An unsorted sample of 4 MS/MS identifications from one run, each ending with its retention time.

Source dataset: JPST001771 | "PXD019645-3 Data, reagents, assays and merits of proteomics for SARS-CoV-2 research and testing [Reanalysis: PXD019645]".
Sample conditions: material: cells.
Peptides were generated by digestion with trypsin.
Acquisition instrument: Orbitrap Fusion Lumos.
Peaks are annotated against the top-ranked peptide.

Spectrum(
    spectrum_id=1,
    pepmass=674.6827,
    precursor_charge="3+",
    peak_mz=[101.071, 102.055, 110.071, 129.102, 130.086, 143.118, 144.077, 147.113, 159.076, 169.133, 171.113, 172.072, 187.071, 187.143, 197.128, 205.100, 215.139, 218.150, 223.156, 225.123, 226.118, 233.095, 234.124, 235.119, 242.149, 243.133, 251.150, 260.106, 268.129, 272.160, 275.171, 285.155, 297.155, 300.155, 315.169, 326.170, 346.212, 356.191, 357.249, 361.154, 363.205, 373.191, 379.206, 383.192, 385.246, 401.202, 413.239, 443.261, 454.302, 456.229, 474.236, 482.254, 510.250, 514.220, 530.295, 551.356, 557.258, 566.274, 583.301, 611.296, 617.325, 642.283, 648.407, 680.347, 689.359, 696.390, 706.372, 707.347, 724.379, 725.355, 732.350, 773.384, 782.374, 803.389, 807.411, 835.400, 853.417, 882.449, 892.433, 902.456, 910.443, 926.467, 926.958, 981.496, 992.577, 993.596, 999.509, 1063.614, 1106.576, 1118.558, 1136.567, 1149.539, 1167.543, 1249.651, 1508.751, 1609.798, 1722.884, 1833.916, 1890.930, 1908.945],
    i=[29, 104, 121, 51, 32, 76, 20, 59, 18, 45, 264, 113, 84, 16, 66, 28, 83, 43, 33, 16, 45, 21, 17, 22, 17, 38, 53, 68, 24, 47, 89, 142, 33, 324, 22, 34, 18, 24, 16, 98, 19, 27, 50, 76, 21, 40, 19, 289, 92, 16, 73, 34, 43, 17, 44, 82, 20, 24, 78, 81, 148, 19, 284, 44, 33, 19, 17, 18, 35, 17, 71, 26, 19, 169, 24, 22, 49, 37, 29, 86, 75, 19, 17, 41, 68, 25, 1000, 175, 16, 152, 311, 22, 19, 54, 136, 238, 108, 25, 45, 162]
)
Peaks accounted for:
* 101.07 = immonium Q
* 102.06 = immonium E
* 110.07 = immonium H
* 129.10 = y1-H2O
* 130.09 = y1-NH3
* 143.12 = a2
* 147.11 = y1
* 159.08 = internal-GE-CO
* 169.13 = internal-PV-CO
* 171.11 = b2
* 187.07 = internal-GE
* 187.14 = internal-LT-CO
* 197.13 = internal-PV
* 205.10 = internal-TM-CO
* 215.14 = internal-LT
* 218.15 = y2
* 223.16 = internal-LH-CO
* 225.12 = internal-EL-H2O
* 226.12 = internal-PAG
* 233.10 = internal-TM
* 235.12 = internal-HP
* 242.15 = internal-QL
* 243.13 = internal-EL
* 251.15 = internal-LH
* 260.11 = internal-MQ
* 272.16 = a3
* 275.17 = y3
* 297.16 = internal-PAGA
* 300.16 = b3
* 346.21 = y4
* 361.15 = internal-TMQ
* 373.19 = internal-MQL
* 379.21 = internal-QLH
* 383.19 = internal-PVAD
* 385.25 = a4
* 401.20 = internal-GELT
* 413.24 = b4
* 443.26 = y5
* 474.24 = internal-LTMQ
* 510.25 = internal-MQLH
* 530.30 = y6
* 557.26 = internal-PVADSS
* 617.33 = y7
* 680.35 = y14-H2O++
* 689.36 = y14++
* 732.35 = y8
* 773.38 = b7
* 803.39 = y9
* 902.46 = y10
* 926.47 = y18++
* 981.50 = y11-H2O
* 999.51 = y11
* 1118.56 = y12-H2O
* 1136.57 = y12
* 1249.65 = y13
* 1508.75 = y15
* 1609.80 = y16
* 1722.88 = y17
* 1833.92 = y18-H2O
* 1890.93 = y19-H2O
* 1908.95 = y19
Interpretation: LGELTMQLHPVADSSPAGAK, probability 0.99
RT (min): 9.9

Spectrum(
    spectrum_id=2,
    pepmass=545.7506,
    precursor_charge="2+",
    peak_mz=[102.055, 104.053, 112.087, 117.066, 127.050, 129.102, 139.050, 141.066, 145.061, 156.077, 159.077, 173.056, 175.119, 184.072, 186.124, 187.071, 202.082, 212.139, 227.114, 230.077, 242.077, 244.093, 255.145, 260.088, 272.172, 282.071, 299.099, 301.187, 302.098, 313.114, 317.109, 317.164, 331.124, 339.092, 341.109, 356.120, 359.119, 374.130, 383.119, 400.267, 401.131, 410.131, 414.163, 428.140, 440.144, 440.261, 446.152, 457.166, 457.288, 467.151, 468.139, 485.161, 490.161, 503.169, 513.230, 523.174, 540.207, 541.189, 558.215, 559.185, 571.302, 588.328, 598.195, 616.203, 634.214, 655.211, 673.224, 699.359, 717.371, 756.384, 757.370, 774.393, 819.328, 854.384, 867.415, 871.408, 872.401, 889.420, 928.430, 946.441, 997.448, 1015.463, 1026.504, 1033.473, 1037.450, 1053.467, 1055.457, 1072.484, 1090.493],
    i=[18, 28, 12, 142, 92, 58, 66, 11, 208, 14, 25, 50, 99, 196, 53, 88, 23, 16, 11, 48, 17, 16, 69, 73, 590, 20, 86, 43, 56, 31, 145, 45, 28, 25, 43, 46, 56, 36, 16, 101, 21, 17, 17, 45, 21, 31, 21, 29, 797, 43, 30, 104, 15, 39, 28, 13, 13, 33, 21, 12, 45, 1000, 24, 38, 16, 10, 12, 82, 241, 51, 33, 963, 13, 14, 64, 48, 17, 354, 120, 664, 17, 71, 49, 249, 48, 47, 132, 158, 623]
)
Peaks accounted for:
* 102.06 = immonium E
* 104.05 = immonium M
* 112.09 = immonium R-NH3
* 117.07 = a2
* 127.05 = b2-H2O
* 145.06 = b2
* 159.08 = internal-GE-CO
* 173.06 = internal-GD
* 175.12 = y1
* 184.07 = b3-H2O
* 186.12 = internal-GK
* 187.07 = internal-GE
* 202.08 = b3
* 230.08 = internal-GDG
* 242.08 = internal-SGD-H2O
* 255.15 = y2-NH3
* 260.09 = internal-SGD
* 272.17 = y2
* 299.10 = b4-H2O
* 302.10 = internal-DGE
* 317.11 = b4
* 317.16 = internal-MGK
* 356.12 = b5-H2O
* 359.12 = internal-GDGE
* 374.13 = b5
* 400.27 = y3
* 440.26 = y4-NH3
* 457.29 = y4
* 485.16 = b6-H2O
* 503.17 = b6
* 571.30 = y5-NH3
* 588.33 = y5
* 616.20 = b7-H2O
* 634.21 = b7
* 673.22 = b8-H2O
* 699.36 = y6-H2O
* 717.37 = y6
* 756.38 = y7-H2O
* 757.37 = y7-NH3
* 774.39 = y7
* 819.33 = b9
* 871.41 = y8-H2O
* 872.40 = y8-NH3
* 889.42 = y8
* 928.43 = y9-H2O
* 946.44 = y9
* 1015.46 = y10-H2O
* 1033.47 = y10
* 1090.49 = prec
Interpretation: GSGDGEMGKPR, probability 0.99
RT (min): 2.2

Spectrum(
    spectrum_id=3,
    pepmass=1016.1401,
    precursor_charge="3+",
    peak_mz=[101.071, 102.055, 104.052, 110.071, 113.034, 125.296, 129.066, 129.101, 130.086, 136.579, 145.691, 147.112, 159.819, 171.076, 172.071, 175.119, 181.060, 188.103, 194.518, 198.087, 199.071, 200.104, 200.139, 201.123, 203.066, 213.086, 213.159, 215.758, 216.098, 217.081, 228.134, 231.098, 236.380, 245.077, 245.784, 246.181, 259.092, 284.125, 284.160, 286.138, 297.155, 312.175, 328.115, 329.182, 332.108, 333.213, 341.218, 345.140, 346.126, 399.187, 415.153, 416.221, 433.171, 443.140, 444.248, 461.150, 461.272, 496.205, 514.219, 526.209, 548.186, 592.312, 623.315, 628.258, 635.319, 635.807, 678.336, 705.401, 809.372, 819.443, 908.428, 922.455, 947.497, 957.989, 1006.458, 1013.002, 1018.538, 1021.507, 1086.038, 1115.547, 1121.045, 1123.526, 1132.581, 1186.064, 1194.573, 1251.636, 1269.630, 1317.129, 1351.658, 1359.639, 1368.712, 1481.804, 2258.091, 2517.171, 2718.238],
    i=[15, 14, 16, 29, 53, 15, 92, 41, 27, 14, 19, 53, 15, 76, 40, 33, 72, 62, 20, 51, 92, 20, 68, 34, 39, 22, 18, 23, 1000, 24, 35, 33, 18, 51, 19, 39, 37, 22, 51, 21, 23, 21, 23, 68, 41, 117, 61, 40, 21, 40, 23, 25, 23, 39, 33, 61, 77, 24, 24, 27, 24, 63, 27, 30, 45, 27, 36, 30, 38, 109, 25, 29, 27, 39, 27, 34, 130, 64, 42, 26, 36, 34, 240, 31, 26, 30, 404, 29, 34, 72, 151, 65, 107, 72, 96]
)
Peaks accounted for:
* 101.07 = immonium Q
* 102.06 = immonium E
* 104.05 = immonium M
* 110.07 = immonium H
* 129.10 = y1-H2O
* 130.09 = y1-NH3
* 147.11 = y1
* 188.10 = a2
* 198.09 = b2-H2O
* 199.07 = b2-NH3
* 200.10 = internal-QA
* 200.14 = internal-NI-CO
* 201.12 = internal-IS
* 203.07 = internal-SD
* 213.09 = internal-TE-H2O
* 213.16 = internal-LV
* 216.10 = b2
* 217.08 = internal-ES
* 228.13 = internal-NI
* 231.10 = internal-TE
* 245.08 = internal-DE
* 246.18 = y2
* 259.09 = internal-EE
* 328.12 = internal-EES-H2O
* 329.18 = b3
* 332.11 = internal-SDE
* 333.21 = y3
* 345.14 = internal-SEQ
* 346.13 = internal-EES
* 399.19 = b4-NH3
* 416.22 = b4
* 444.25 = y4-NH3
* 461.15 = internal-SDEE
* 461.27 = y4
* 514.22 = b5-NH3
* 592.31 = y5
* 635.32 = y11++
* 705.40 = y6
* 819.44 = y7
* 947.50 = y8
* 1013.00 = y18-NH3++
* 1018.54 = y9
* 1021.51 = y18++
* 1086.04 = y19++
* 1115.55 = y10-NH3
* 1121.05 = y20-NH3++
* 1132.58 = y10
* 1251.64 = y11-H2O
* 1269.63 = y11
* 1351.66 = y12-NH3
* 1359.64 = y24++
* 1368.71 = y12
* 1481.80 = y13
* 2258.09 = y20
* 2718.24 = y24
Interpretation: TNISDEESEQATEMLVHNAQNLMQSVK, probability 0.99
RT (min): 15.5

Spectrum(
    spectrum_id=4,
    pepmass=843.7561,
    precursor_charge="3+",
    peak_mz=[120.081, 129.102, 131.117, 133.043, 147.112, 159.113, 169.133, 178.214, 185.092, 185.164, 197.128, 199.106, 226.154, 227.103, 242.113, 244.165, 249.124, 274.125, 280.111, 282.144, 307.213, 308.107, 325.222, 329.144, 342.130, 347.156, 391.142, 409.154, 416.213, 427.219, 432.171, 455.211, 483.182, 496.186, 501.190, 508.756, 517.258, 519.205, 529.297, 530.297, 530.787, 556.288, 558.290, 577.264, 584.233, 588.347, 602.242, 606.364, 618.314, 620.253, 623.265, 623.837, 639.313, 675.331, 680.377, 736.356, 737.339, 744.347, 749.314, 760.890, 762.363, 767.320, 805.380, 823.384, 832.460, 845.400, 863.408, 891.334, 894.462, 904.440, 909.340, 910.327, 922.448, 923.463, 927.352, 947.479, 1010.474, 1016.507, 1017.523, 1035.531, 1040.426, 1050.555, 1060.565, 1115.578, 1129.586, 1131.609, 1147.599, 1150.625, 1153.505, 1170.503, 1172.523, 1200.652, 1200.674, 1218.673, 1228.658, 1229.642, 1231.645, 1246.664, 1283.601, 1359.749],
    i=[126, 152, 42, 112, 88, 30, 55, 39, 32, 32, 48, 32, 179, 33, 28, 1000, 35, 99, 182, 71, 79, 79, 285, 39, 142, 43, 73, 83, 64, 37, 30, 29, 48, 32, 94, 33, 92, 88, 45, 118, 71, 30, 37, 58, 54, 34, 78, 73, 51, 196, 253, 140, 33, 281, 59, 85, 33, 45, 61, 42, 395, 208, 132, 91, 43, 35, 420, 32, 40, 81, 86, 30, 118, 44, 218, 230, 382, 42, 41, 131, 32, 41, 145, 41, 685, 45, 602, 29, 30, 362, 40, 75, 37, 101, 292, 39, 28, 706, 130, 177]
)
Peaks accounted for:
* 120.08 = immonium F
* 129.10 = y1-H2O
* 133.04 = immonium C(cam)
* 147.11 = y1
* 169.13 = internal-PV-CO
* 185.09 = internal-PS
* 197.13 = internal-PV
* 199.11 = internal-PE-CO
* 226.15 = b2
* 227.10 = internal-PE
* 244.17 = y2
* 249.12 = internal-FT
* 280.11 = internal-C(+57.02)F-CO
* 282.14 = internal-PPS
* 307.21 = b3-H2O
* 308.11 = internal-C(+57.02)F
* 325.22 = b3
* 342.13 = internal-PED
* 347.16 = internal-TSGT
* 391.14 = internal-C(+57.02)FT-H2O
* 409.15 = internal-C(+57.02)FT
* 416.21 = y4
* 455.21 = internal-PEDL
* 496.19 = internal-C(+57.02)FTS
* 517.26 = y5
* 530.79 = b10++
* 588.35 = b6-H2O
* 606.36 = b6
* 618.31 = y6
* 623.27 = internal-PPSPED
* 623.84 = b12++
* 675.33 = y7
* 680.38 = b13++
* 744.35 = y8-H2O
* 762.36 = y8
* 832.46 = b8
* 845.40 = y9-H2O
* 863.41 = y9
* 947.48 = b9
* 1010.47 = y10
* 1060.57 = b10
* 1129.59 = b11-H2O
* 1147.60 = b11
* 1170.50 = y11
* 1218.67 = a12
* 1228.66 = b12-H2O
* 1229.64 = b12-NH3
* 1246.66 = b12
* 1283.60 = y12
* 1359.75 = b13
Interpretation: KPVPPSPEDLSVIC(+57.02)FTSGTTGDPK, probability 0.99
RT (min): 11.9